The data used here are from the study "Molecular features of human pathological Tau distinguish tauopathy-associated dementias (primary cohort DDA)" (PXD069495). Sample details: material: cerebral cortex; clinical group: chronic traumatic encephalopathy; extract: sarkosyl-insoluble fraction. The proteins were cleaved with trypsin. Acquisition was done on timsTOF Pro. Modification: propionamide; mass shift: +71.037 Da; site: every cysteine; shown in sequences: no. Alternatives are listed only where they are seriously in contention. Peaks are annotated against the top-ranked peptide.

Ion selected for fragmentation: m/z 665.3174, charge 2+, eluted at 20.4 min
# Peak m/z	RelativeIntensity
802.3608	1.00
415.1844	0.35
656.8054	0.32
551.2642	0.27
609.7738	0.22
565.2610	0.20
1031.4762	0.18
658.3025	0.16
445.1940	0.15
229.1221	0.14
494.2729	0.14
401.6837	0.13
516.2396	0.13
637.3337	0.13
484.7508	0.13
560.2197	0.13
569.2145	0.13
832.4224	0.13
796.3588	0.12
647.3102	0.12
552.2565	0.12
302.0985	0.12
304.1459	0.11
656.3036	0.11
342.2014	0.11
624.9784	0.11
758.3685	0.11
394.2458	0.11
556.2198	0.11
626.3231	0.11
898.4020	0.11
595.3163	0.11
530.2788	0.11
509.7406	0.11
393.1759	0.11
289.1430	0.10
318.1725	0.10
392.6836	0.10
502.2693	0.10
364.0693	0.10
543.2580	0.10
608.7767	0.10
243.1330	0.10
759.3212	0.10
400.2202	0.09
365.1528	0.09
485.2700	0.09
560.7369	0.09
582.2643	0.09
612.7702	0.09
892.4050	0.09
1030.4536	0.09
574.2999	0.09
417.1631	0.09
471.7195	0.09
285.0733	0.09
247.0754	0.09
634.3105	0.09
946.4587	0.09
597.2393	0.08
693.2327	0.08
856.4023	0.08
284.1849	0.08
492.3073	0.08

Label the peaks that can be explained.
y6 802.3608
y6++ 401.6837
y8 +DI 1030.4536
y9++ +A 551.2642
y10++ +D 608.7767
b2 +LD 229.1221
b4 +AD 415.1844
y6-H2O++ 392.6836
y6-NH3++ 393.1759
y7-NH3 898.4020
b6-H2O 647.3102
p-H2O++ 656.3036
p-NH3++ 656.8054
internal-DAD 302.0985

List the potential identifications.
LDADIHTNTCR
Probability correct: 99%

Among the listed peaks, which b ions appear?
b2 and b4.

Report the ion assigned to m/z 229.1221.
The signal at m/z 229.1221 corresponds to b2, namely the first 2 residues (LD), charge 1+.